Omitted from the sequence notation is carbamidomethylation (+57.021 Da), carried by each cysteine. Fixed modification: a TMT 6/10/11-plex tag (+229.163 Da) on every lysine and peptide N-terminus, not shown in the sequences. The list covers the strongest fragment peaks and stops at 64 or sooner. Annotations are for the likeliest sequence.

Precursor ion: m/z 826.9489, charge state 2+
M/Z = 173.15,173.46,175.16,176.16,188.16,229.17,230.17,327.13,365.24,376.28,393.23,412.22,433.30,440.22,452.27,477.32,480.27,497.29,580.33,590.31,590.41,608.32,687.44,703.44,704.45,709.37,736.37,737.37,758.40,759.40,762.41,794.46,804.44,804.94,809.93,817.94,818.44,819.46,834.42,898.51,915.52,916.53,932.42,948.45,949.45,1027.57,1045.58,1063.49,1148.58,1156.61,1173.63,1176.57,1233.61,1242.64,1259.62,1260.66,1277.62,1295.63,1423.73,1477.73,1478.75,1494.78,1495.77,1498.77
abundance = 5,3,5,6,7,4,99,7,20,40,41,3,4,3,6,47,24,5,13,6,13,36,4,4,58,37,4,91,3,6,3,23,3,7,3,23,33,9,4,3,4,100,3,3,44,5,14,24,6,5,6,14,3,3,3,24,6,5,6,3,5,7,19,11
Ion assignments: 230.17 is whole tag, 327.13 is internal PDN, 365.24 is a1, 376.28 is y1, 393.23 is b1, 452.27 is a2, 477.32 is y2, 480.27 is b2, 580.33 is a3, 590.31 is b3-H2O, 590.41 is y3, 608.32 is b3, 704.45 is y4, 709.37 is a4, 737.37 is b4, 817.94 is parent-H2O^2, 818.44 is parent-NH3^2, 834.42 is b5, 916.53 is y6, 932.42 is b6-NH3, 949.45 is b6, 1027.57 is y7-H2O, 1045.58 is y7, 1063.49 is b7, 1148.58 is a8, 1156.61 is y8-NH3, 1173.63 is y8, 1176.57 is b8, 1242.64 is y9-H2O, 1259.62 is b9-H2O, 1260.66 is y9, 1277.62 is b9
First choice: YSQEPDNITK, very high, 99%
Mods: only the fixed ones | Chemical formula: C67[13C]8H119N15[15N]2O24 | Mass error: +0.6 ppm | Intensity explained: 82%

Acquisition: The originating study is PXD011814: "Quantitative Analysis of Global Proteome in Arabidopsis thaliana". The sample was sourced from Arabidopsis thaliana. Conditions of this sample: material: seedling. The enzyme used for digestion was trypsin. The peptide ions were fragmented by HCD; the mass spectrometer was Q Exactive.